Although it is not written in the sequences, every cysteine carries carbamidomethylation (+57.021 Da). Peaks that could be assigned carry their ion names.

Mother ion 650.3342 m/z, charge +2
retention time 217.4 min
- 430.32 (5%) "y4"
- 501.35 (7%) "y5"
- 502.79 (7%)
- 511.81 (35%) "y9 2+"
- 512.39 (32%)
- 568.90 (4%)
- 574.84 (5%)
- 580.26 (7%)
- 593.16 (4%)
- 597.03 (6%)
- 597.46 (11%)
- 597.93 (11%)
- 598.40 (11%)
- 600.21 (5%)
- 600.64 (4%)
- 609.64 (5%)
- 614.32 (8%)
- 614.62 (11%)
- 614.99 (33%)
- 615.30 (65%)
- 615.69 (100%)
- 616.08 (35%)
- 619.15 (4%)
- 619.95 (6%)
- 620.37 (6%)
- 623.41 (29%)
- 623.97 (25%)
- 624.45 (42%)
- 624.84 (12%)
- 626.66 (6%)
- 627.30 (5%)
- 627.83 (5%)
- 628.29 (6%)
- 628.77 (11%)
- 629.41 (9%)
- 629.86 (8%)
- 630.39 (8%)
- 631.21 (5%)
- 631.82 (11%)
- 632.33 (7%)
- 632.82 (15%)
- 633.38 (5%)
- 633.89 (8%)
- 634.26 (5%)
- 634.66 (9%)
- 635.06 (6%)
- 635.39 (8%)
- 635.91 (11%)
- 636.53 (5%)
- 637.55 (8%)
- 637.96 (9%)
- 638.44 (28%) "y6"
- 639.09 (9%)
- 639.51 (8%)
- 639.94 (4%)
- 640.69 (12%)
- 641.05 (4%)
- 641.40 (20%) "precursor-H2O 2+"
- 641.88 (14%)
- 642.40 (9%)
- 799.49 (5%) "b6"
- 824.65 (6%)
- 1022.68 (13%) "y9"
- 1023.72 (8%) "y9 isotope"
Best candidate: YNPTWHAVVGR
Assignment confidence: 90%
Molecular formula: C60H86N18O15
Monoisotopic mass: 1298.6520 Da
Precursor mass error: +1.4 ppm
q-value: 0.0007

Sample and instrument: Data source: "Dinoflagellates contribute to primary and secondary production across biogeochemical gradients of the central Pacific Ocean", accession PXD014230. Sample conditions: organism: marine plankton community; material: particulate biomass on filter; setting: 200 m depth; station: 5. Protease for the digest: trypsin. MS/MS acquired on Orbitrap Fusion. MS2 resolution: low (0.5 m/z tolerance).